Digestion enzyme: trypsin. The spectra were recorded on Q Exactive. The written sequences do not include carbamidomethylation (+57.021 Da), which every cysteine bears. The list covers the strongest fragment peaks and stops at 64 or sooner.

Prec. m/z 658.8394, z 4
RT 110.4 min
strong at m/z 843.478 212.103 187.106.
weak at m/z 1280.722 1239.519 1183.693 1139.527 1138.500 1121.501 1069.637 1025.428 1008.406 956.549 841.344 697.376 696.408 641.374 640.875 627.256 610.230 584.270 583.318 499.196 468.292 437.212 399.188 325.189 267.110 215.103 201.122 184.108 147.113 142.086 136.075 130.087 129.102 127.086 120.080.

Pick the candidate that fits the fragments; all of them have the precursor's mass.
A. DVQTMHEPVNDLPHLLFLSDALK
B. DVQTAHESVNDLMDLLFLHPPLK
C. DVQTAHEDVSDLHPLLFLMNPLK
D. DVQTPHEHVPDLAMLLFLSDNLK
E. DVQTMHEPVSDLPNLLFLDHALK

Answer E: DVQTMHEPVSDLPNLLFLDHALK. Matched b and y ions stand at 3 for A, 2 for B, 2 for C, 2 for D and 13 for E.

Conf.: 0.99
Explained peaks: F immonium (120.080), y1-H2O (129.102), y1-NH3 (130.087), y1 (147.113), int PN-CO (184.108), a2 (187.106), int PN (212.103), b2 (215.103), int HE (267.110), int PVSD (399.188), int LDHA (437.212), y4 (468.292), int TMHE (499.196), y5 (583.318), y11++ (640.875), y11++ isotope (641.374), y6 (696.408), b7 (841.344), y7 (843.478), y8 (956.549), y9 (1069.637), y10 (1183.693), b11 (1239.519), y11 (1280.722)